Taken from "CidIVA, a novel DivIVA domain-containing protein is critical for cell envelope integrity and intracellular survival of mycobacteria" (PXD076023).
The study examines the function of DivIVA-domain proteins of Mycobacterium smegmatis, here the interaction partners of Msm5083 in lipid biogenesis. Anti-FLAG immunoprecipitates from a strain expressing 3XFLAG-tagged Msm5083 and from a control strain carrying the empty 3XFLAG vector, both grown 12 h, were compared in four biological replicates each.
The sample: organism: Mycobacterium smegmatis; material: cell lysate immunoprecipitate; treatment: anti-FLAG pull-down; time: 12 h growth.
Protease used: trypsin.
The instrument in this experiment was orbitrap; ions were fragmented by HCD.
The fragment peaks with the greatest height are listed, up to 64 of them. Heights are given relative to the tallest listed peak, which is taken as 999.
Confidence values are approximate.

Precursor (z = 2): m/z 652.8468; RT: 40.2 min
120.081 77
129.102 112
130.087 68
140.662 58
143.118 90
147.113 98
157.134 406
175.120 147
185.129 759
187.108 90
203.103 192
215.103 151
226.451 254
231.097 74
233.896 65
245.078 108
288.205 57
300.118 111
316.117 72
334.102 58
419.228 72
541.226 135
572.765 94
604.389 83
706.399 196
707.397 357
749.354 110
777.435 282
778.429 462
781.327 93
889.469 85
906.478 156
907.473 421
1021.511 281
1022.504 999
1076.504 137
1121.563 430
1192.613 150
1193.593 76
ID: LAVDEACTTLIR
Match confidence: 0.99
Runners-up: none close
Monoisotopic mass: 1303.6806 Da | Error: -1.2 ppm | Intensity explained: 31% | Bond coverage: 7 of 11 | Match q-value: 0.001 | Neutral mass: 1303.679 Da
Peak assignments: 157.134 = a2 | 175.120 = y1 | 185.129 = b2 | 288.205 = y2 | 316.117 = DEA internal | 706.399 = y6 | 777.435 = y7 | 906.478 = y8 | 1021.511 = y9